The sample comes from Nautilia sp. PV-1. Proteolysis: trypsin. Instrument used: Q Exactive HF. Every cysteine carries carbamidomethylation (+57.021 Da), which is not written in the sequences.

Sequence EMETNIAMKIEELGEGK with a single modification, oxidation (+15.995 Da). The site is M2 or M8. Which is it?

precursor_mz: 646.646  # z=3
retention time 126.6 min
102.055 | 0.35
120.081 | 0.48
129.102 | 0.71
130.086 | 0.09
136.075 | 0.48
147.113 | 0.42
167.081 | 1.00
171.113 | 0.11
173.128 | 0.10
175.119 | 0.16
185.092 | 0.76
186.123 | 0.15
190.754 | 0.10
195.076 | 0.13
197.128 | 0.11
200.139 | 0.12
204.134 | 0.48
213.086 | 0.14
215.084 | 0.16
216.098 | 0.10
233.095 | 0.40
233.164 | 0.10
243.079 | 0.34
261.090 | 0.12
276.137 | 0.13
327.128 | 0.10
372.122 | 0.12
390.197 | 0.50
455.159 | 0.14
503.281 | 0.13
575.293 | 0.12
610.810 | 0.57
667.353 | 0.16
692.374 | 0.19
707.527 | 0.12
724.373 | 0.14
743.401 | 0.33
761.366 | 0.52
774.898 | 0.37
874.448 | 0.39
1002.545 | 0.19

When tested against y11(2+) at 610.810, y12(2+) at 667.353 and y14(2+) at 774.898, the placement at M8 holds and the placement at M2 does not. The modification lies on M8, hence EMETNIAM(+15.99)KIEELGEGK.

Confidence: 99%
Fragment annotation:
102.055 → a1
129.102 → y1-H2O
130.086 → y1-NH3
147.113 → y1
171.113 → LG internal
186.123 → y2-H2O
204.134 → y2
216.098 → TN internal
233.095 → a2
243.079 → b2-H2O
261.090 → b2
276.137 → M(+15.99)K internal
372.122 → b3-H2O
390.197 → y4
503.281 → y5
575.293 → y10(2+)
610.810 → y11(2+)
667.353 → y12(2+)
692.374 → y13-CH4SO(2+)
724.373 → y13(2+)
761.366 → y7
774.898 → y14(2+)
874.448 → y8
1002.545 → y9